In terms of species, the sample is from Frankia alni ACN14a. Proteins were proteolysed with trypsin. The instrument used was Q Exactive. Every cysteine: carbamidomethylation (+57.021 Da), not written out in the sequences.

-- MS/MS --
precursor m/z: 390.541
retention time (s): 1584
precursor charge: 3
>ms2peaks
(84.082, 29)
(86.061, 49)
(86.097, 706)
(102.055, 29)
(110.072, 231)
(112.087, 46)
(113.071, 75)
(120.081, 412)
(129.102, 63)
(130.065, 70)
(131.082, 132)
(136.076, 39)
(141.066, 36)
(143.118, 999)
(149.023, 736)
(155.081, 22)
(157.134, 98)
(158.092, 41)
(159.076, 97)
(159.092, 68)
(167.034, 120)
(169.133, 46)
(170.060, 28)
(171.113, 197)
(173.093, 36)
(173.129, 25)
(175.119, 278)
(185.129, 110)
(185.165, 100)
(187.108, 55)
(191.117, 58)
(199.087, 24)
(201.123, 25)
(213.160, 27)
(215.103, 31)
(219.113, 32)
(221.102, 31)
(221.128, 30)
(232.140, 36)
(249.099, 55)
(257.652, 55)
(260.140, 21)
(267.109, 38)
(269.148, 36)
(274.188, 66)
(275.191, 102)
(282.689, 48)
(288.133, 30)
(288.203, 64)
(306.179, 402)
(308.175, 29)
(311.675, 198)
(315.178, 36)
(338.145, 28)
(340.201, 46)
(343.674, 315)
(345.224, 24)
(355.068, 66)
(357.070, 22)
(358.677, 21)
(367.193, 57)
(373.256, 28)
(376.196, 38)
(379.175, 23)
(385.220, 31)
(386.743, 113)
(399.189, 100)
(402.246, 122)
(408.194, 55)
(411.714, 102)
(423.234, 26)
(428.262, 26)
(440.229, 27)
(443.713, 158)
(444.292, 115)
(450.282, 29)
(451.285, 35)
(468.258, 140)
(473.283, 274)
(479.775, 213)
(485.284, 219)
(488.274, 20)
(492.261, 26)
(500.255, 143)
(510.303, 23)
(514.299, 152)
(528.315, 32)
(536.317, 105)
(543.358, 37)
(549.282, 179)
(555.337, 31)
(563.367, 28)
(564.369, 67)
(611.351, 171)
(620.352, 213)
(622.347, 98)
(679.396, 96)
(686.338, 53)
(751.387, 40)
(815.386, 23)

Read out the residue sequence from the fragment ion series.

Since the precursor at m/z 390.541 has charge 3+, its neutral mass is 1168.601 Da.

y ladder, starting at 19.018 for water plus a proton, read from the C-terminus:
y1 175.119: +156.101 = R
y2 232.140: +57.021 = G
y3 379.175: +147.035 = M(+15.99)
y4 492.261: +113.086 = L/I
y5 549.282: +57.021 = G
y6 686.338: +137.056 = H
y7 815.386: +129.048 = E
What is left from the last y ion to MH+: 354.22 = residues not identified by this step

These steps get as far as (354.22 Da)EHGLM(ox)GR, leaving the gaps open. Any L could be I.

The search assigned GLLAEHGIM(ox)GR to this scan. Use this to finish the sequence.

354.22 = GLLA (calculated 354.227)
Peptide mass: 1168.602 Da (calculated).

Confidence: very strong, 99%
Identified fragments: imm(L/I) at 86.097, imm(E) at 102.055, imm(H) at 110.072, imm(R-NH3) at 112.087, a2 at 143.118, y1-NH3 at 158.092, b2 at 171.113, y1 at 175.119, y2 at 232.140, y6-CH4SO(2+) at 311.675, y3-CH4SO at 315.178, AEH internal at 338.145, y6(2+) at 343.674, y7-CH4SO(2+) at 376.196, y3 at 379.175, y7-H2O(2+) at 399.189, y7(2+) at 408.194, y8-CH4SO(2+) at 411.714, y4-CH4SO at 428.262, y8(2+) at 443.713, y9-CH4SO(2+) at 468.258, y5-CH4SO at 485.284, y4 at 492.261, y9(2+) at 500.255, y5 at 549.282, y6-CH4SO at 622.347, y6 at 686.338, y7-CH4SO at 751.387, y7 at 815.386